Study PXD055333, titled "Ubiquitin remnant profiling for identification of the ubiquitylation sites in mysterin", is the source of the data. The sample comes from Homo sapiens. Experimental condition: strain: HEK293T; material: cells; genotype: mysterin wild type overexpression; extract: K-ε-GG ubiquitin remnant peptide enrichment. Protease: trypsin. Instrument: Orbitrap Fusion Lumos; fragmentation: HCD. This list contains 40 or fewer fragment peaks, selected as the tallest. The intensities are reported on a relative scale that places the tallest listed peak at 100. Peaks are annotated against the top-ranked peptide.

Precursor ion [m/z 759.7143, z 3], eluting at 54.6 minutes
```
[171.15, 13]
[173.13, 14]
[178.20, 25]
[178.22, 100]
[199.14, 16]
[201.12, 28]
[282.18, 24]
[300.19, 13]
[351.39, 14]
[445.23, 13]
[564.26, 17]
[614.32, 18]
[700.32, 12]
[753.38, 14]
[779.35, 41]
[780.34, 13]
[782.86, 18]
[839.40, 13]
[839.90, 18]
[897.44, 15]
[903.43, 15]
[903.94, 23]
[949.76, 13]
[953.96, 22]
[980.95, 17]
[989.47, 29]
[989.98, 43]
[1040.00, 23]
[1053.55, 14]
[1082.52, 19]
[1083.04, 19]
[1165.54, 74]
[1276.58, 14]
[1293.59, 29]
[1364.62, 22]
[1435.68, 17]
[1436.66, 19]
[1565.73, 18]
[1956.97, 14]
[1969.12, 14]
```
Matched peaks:
| m/z | ion |
|---|---|
| 564.26 | y4+ |
| 779.35 | y6+ +SQ |
| 1165.54 | y9+ +GSK[GG] |
| 1293.59 | y10+ +Q |
| 1364.62 | y11+ +A |
| 1435.68 | y12+ +A |
| 782.86 | y13++ +E |
| 839.40 | y14++ +L |
| 903.43 | y16++ +GA |
| 953.96 | y17++ +T |
| 989.47 | y18++ +A |
| 1082.52 | y20++ +SV |
| 201.12 | b2+ +IS |
| 300.19 | b3+ +V |
| 1276.58 | y10-NH3+ |
| 980.95 | y18-NH3++ |
| 282.18 | b3-H2O+ |
| 173.13 | a2+ |
| 839.90 | y14++ 13C |
| 903.94 | y16++ 13C |
Match: ISVATGALEAAQGSK[GG]SQC[Carbamidomethyl]QTR
Conf.: 99%
Modified residues: a diglycine remnant of ubiquitin on K15 and carbamidomethylation on C18; Molecular formula: C91H157N31O35S; Calculated monoisotopic mass: 2276.1179 Da; Intensity explained: 52%; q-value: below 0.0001; Protein match: Host cell factor 1 (HCFC1, P51610); Neutral mass: 2276.121 Da